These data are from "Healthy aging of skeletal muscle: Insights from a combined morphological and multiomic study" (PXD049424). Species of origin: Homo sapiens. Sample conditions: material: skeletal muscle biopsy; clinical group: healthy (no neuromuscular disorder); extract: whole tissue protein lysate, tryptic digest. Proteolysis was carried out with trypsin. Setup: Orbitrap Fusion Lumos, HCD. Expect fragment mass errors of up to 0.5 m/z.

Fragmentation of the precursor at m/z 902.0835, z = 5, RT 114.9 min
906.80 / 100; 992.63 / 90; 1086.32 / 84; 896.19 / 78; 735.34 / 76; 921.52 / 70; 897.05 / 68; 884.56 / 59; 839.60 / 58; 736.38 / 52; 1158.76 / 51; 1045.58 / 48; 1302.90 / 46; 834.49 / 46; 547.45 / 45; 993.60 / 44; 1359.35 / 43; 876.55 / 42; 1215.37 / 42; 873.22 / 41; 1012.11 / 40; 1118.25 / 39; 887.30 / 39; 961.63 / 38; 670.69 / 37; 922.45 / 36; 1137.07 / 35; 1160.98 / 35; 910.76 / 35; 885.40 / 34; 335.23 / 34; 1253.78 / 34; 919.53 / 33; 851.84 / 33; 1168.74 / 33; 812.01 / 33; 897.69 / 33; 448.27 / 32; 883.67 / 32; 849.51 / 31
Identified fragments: 335.23 y_3; 448.27 y_4; 547.45 y_5; 735.34 y_7; 812.01 b_20^3+; 834.49 y_8; 839.60 b_13^2+; 896.19 b_14^2+; 921.52 y_9; 922.45 y_9 isotope; 992.63 y_10; 993.60 y_10 isotope; 1086.32 y_21^2+; 1118.25 b_18^2+; 1137.07 y_22^2+; 1168.74 b_19^2+
Likeliest peptide: LLSHC(gsh)LLVTLAAHLPAEFTPAVHASLDKFLASVSTVLTSK (0.30)
Observed mass: 4505.381 Da